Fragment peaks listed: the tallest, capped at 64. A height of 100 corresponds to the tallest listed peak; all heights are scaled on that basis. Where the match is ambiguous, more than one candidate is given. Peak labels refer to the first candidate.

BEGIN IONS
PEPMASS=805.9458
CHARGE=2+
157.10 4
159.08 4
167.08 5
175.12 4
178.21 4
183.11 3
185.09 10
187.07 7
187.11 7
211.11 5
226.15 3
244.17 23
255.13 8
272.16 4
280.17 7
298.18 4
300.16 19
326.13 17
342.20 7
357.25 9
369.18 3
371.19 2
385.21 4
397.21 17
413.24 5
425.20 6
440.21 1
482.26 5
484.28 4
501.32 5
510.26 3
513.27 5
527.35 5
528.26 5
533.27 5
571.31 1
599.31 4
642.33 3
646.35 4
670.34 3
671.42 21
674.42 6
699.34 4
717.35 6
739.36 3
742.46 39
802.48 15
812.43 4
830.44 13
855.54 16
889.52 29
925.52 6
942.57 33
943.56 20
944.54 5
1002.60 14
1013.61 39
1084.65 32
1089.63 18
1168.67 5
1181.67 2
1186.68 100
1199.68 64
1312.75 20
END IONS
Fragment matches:
  244.17 y2
  357.25 y3
  527.35 y5
  674.42 y6
  802.48 y8
  889.52 y9
  1002.60 y10
  1089.63 y11
  1186.68 y12
  211.11 b2
  326.13 b3
  425.20 b4
  226.15 y2-H2O
  1168.67 y12-H2O
  183.11 a2
  397.21 a4
  280.17 internal PSL-H2O
  298.18 internal PSL
  385.21 internal PSLS
  513.27 internal PSLSGA
Ranked matches:
1. (-17.03)-QVDVPSLSGAFGILPK (prob. 0.99)
PTMs: cyclisation to pyroglutamate on the N-terminus; Molecular formula: C75H119N17O22; Bond coverage: 11 of 15; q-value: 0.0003; From protein: F-ATPase delta subunit (LOC113497650, A0A7E5VYC2); Location: 48-63; Protein's organism: Trichoplusia ni; Residues the ladder does not order: Q1-V2, G9-A10, G12-I13, P15-K16

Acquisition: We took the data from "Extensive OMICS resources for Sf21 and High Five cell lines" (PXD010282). Species in the dataset: Spodoptera frugiperda and Trichoplusia ni. Conditions of this sample: strain: High Five; material: cells; extract: tryptic peptides, high pH reversed-phase prefractionated; method: MaxQuant Andromeda peak list, HCD FTMS. The protein sample was treated with trypsin for digestion. The software merged each recognised isotope cluster into one peak at charge 1.